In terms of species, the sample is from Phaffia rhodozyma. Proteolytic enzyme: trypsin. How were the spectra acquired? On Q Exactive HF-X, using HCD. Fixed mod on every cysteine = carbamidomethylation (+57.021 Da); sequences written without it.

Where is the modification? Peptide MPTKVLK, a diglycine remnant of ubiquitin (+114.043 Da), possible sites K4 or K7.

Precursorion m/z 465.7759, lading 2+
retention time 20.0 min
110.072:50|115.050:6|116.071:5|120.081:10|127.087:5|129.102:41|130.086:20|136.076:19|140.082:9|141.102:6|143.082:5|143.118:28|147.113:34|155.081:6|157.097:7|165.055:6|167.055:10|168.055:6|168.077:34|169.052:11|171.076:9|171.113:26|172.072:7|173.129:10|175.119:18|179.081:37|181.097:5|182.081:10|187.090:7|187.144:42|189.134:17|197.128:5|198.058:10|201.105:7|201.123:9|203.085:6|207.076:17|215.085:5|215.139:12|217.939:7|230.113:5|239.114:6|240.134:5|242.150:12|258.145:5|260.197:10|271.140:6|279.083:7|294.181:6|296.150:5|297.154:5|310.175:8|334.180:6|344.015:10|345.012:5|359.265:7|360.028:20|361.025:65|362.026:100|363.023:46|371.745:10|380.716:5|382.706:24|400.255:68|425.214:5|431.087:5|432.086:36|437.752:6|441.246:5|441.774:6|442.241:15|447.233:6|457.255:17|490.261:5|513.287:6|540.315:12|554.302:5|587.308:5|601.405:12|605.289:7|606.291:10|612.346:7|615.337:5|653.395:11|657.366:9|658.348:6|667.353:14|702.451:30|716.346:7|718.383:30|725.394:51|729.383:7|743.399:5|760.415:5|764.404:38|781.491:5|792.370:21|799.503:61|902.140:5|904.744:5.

MPTK[+114.0429]VLK, modified at K4. y1 at 147.113, y2 at 260.197 and y3 at 359.265 can be explained by K4 but not by K7.

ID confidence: confident, 99%
Matched peaks: y6²⁺ (400.255), y6 (799.503), y1-H2O (129.102), y1 (147.113), y5 (702.451), y1-NH3 (130.086), y4 (601.405), y2 (260.197), a2 (201.105), y3 (359.265), y6-H2O (781.491)